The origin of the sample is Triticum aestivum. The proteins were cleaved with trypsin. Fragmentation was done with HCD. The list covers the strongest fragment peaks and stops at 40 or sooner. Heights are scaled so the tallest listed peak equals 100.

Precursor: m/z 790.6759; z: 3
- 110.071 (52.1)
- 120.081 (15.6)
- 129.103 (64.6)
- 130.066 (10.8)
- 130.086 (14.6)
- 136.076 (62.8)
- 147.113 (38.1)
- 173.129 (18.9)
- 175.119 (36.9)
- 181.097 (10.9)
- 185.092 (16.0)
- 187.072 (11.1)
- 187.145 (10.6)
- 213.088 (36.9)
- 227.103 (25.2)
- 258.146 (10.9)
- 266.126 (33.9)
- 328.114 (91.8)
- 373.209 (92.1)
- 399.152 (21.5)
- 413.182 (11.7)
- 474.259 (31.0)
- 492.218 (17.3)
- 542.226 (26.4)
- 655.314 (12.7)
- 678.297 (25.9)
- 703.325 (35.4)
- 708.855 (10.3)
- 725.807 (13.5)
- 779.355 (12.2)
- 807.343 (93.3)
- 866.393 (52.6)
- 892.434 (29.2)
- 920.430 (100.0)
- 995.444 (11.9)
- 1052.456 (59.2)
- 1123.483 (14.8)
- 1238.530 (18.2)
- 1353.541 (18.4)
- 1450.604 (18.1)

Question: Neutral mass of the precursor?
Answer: Neutral mass: 2369.006 Da; formula: (m/z − 1.00728) × 3.

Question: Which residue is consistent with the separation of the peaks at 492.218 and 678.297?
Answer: A gap of 186.079 fits tryptophan (W), residue mass 186.079.

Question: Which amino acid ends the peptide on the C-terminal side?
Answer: K, lysine.

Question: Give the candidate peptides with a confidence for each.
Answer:
* AGHPEWELPDDAGEYNDTPEK: 99%

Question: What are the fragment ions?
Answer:
ion	m/z
H immonium	110.071
y1-H2O	129.103
y2-NH3++	130.066
y1-NH3	130.086
Y immonium	136.076
y1	147.113
internal PD-CO	185.092
internal DA	187.072
internal PD	213.088
internal PE	227.103
y2-H2O	258.146
b3	266.126
internal PDD	328.114
y3	373.209
internal PDDA	399.152
internal PEW	413.182
y4	474.259
b5	492.218
internal PEWE	542.226
internal PEWEL	655.314
b6	678.297
y6	703.325
y13++	725.807
a7	779.355
b7	807.343
y7	866.393
a8	892.434
b8	920.430
y8	995.444
y9	1052.456
y10	1123.483
y11	1238.530
y12	1353.541
y13	1450.604

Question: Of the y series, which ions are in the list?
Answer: y1, y3, y4, y6, y7, y8, y9, y10, y11, y12 and y13.

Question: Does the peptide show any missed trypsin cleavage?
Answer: No site was missed.